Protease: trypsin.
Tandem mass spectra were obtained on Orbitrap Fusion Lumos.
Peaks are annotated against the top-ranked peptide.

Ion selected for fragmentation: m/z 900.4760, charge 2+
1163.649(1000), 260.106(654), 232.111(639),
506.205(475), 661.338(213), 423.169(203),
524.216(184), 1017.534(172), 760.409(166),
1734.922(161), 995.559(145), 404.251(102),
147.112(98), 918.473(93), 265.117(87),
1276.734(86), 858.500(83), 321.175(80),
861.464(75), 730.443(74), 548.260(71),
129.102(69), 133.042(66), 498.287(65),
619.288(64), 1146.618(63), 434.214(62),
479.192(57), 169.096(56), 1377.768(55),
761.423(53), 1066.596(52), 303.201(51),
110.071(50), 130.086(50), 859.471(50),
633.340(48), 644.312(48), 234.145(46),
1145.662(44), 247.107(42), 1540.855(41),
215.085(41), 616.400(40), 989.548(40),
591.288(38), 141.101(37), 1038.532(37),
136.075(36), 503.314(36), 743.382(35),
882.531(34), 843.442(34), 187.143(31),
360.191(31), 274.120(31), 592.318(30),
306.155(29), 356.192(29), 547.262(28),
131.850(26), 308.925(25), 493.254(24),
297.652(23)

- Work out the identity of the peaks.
  147.112 is y1; 303.201 is y3; 404.251 is y4; 503.314 is y5; 616.400 is y6; 730.443 is y7; 858.500 is y8; 995.559 is y9; 498.287 is y9 2+; 1066.596 is y10; 1163.649 is y11; 1276.734 is y12; 1377.768 is y13; 1540.855 is y14; 260.106 is b2; 423.169 is b3; 524.216 is b4; 129.102 is y1-H2O; 130.086 is y1-NH3; 1146.618 is y11-NH3; 506.205 is b4-H2O; 619.288 is b5-H2O; 133.042 is a1; 232.111 is a2; 141.101 is int(PA-CO); 169.096 is int(PA); 247.107 is int(YT-H2O); 265.117 is int(YT); 306.155 is int(PAH); 356.192 is int(QNL); 434.214 is int(PAHQ); 493.254 is int(HQNL); 661.338 is int(PAHQNL); 110.071 is Imm-H; 136.075 is Imm-Y

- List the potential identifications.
  C(cam)VYTIPAHQNLVTGVK - 99%

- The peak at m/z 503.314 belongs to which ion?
  That's y5 at m/z 503.314, in other words the last 5 residues (VTGVK), charge 1+.

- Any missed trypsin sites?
  No.